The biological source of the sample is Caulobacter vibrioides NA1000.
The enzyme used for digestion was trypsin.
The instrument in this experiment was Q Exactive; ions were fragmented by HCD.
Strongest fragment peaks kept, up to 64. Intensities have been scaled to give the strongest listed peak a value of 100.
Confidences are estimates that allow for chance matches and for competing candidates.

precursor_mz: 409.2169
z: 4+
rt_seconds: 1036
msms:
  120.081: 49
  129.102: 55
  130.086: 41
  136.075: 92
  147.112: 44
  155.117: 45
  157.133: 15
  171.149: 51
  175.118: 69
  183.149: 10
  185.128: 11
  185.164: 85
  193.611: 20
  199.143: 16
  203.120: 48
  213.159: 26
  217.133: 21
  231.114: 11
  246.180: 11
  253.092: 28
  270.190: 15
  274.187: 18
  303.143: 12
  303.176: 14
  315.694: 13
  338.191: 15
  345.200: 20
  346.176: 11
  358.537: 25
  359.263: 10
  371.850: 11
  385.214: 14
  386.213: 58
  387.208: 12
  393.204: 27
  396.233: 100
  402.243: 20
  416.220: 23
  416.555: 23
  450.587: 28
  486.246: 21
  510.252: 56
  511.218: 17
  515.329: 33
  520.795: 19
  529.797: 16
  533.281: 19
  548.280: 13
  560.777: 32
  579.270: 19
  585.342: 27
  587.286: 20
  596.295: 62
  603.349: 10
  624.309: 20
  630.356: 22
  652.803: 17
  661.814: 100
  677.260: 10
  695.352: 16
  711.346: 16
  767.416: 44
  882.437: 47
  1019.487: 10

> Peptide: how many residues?
It contains 14 residues.

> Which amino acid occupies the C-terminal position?
Arginine (R).

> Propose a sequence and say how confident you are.
#1 IVVMATHDHDLVQR [firm]

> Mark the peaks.
175.118 y1
185.164 a2
213.159 b2
303.176 y2
385.214 y3-NH3
402.243 y3
510.252 y8++
515.329 y4
560.777 y9++
587.286 y10-H2O++
596.295 y10++
630.356 y5
652.803 y11-H2O++
661.814 y11++
711.346 y12++
767.416 y6
882.437 y7
1019.487 y8

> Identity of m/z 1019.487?
The peak at m/z 1019.487 is the ion y8, which here means the last 8 residues (HDHDLVQR), charge 1+.

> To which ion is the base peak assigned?
Ion y11++ is the peak at m/z 661.814: the last 11 residues (MATHDHDLVQR), charge 2+.

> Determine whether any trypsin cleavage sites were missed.
None.

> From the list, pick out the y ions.
y1, y2, y3, y4, y5, y6, y7, y8, y9, y10, y11 and y12.